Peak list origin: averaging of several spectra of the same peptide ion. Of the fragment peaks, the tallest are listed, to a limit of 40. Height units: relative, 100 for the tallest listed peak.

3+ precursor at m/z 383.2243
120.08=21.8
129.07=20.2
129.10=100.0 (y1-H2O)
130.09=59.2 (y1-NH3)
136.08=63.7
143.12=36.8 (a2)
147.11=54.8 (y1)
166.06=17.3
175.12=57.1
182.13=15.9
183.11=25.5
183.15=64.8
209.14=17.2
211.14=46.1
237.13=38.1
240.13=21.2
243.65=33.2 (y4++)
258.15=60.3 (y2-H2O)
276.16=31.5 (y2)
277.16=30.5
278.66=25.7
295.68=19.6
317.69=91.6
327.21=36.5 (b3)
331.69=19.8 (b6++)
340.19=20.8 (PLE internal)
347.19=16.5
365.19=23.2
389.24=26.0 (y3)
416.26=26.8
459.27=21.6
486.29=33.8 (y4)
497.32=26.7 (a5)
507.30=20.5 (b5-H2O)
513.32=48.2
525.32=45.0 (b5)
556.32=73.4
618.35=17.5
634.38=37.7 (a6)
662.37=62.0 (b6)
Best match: GLRPTHPLEK - 0.99
Mods: none
Bond coverage: 6 of 9
From protein: Periplasmic nitrate reductase (napA, P33937)
Residues: 302-311

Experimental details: organism=Escherichia coli. The fragmentation method was HCD.